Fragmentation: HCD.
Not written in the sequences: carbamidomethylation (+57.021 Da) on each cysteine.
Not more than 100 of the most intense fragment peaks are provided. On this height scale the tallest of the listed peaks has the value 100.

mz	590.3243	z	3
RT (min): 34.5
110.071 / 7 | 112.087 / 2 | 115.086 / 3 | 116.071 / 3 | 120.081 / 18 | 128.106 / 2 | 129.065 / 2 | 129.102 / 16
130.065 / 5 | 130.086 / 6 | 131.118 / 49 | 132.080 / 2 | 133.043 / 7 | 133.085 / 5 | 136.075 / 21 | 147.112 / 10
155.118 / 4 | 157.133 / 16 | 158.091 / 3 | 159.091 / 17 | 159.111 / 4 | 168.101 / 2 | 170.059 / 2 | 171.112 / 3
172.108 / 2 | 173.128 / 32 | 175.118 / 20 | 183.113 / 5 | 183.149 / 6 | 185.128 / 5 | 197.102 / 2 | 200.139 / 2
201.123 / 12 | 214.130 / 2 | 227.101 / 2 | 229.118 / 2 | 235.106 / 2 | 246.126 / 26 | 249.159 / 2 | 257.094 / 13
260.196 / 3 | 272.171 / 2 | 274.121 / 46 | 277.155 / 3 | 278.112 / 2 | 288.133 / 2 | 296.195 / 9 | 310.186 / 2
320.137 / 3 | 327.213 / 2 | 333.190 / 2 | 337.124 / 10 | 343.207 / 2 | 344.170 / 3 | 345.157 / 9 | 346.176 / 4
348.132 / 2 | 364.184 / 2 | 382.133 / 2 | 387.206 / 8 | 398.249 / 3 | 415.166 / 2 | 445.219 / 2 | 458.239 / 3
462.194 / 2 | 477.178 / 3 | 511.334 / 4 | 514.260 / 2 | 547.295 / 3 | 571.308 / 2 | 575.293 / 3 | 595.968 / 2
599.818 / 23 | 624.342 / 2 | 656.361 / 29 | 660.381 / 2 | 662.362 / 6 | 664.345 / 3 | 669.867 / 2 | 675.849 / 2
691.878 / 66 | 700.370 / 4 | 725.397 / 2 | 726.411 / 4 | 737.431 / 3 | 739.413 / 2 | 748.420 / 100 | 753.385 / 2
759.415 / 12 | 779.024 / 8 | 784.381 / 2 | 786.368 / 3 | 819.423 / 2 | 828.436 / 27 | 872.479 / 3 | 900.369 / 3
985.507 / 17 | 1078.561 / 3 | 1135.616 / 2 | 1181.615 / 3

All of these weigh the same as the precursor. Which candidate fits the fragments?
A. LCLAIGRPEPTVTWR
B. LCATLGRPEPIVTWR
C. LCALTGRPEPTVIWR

LCLAIGRPEPTVTWR, choice A.

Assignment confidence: confident
Annotated peaks:
112.087 imm(R-NH3)
133.043 imm(C(cam))
157.133 int LA-CO
158.091 y1-NH3
159.091 imm(W)
171.112 int IG
173.128 int TV-CO
175.118 y1
183.113 int TV-H2O
185.128 int LA
201.123 int TV
214.130 int GR
227.101 int PE
246.126 a2
274.121 b2
288.133 int TW
327.213 int IGR
344.170 y2-NH3
345.157 int CLA
387.206 b3
398.249 int AIGR
445.219 y3-NH3
458.239 b4
571.308 y9^2
599.818 y10^2
656.361 y11^2
662.362 y5
691.878 y12^2
739.413 y13-H2O^2
748.420 y13^2
759.415 y6
819.423 y14-H2O^2
828.436 y14^2
985.507 y8